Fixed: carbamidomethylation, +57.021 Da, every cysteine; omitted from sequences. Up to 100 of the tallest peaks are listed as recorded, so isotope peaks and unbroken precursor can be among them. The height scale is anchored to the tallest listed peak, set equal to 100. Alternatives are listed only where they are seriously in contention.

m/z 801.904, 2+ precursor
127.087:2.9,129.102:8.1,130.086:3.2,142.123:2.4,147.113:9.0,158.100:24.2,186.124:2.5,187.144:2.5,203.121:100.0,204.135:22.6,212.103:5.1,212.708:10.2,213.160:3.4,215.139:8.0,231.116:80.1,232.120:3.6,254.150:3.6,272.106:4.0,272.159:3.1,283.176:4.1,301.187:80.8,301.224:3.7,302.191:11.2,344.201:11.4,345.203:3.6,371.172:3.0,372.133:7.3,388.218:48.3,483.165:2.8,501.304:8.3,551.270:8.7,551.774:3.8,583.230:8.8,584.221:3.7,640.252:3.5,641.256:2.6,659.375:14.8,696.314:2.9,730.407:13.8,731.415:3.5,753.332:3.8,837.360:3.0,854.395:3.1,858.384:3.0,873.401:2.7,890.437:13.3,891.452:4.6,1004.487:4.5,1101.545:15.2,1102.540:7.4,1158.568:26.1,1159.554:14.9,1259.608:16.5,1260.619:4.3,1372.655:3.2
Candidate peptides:
1. MVLTGPNCAGTISPGK - secure
Modified residues: only the fixed ones
Molecular formula: C67H115N19O22S2
Monoisotopic mass: 1601.7905 Da
Explained intensity: 84%
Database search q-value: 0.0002
Neutral mass: 1601.793 Da
Residues whose order the peaks leave open: M1-V2, G10-T11
Peak identities:
y1: 147.11
y2: 204.14
y3: 301.19
y4: 388.22
y5: 501.30
y7: 659.38
y8: 730.41
y9: 890.44
y10: 1004.49
y11: 1101.55
y11++: 551.27
y12: 1158.57
y13: 1259.61
b2: 231.12
b3: 344.20
b8: 873.40
y1-H2O: 129.10
y1-NH3: 130.09
y2-H2O: 186.12
y3-H2O: 283.18
a2: 203.12
int LT-CO: 187.14
int PN: 212.10
int VL: 213.16
int LT: 215.14
int LTG-H2O: 254.15
int LTG: 272.16
int PNC: 372.13
b2 13C: 232.12
y3 13C: 302.19
b3 13C: 345.20
y11++ 13C: 551.77
y8 13C: 731.42
y11 13C: 1102.54
y13 13C: 1260.62

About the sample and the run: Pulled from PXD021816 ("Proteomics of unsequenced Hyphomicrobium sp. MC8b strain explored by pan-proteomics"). Sample: Hyphomicrobium sp. MC8b. Experimental condition: strain: MC8b; material: cells; medium: mineral minimal medium; time: exponential phase; genome: PRJEB40967. Enzymatic digestion was performed using trypsin. Instrument of acquisition: Q Exactive HF.